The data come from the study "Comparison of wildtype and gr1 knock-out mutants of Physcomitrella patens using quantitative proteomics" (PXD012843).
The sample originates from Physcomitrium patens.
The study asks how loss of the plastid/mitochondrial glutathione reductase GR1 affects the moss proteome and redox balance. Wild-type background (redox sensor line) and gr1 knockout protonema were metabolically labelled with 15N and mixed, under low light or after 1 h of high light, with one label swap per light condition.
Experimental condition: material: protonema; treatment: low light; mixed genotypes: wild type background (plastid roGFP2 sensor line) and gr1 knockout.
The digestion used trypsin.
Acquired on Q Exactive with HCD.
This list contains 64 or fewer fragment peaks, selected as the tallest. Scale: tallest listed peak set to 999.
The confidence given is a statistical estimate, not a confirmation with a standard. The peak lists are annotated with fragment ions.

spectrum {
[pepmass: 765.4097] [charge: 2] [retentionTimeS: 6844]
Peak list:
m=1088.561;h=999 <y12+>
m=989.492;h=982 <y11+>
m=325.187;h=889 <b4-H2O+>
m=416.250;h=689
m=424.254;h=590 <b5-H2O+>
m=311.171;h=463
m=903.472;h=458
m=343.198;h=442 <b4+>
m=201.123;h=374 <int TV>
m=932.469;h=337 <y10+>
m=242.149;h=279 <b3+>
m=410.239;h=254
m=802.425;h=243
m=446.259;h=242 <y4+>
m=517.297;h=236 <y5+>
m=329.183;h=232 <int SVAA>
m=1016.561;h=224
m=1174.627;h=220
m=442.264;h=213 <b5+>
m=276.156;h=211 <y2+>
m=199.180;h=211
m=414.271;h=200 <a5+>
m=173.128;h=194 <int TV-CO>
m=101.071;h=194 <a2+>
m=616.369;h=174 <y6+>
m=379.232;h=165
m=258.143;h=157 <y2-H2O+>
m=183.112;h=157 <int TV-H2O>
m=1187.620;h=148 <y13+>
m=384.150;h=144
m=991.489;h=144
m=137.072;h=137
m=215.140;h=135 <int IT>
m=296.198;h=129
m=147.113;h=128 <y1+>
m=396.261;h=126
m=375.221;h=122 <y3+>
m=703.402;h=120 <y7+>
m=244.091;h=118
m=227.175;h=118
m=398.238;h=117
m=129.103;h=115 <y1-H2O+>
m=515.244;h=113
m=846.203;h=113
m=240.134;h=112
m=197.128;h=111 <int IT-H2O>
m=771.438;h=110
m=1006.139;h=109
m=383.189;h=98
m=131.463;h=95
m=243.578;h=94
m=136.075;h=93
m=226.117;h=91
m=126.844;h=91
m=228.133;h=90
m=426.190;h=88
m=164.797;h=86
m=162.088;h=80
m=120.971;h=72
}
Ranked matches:
1) GAITVVGGGDSVAAVEK, 0.99
Mods: none
Molecular formula: C65H112N18O24
Theoretical neutral mass: 1528.8097 Da
Precursor error: -3.2 ppm
Backbone bonds with an ion: 12 of 16
Observed mass: 1528.805 Da
Order not shown by the fragments: G1-I3, G8-D10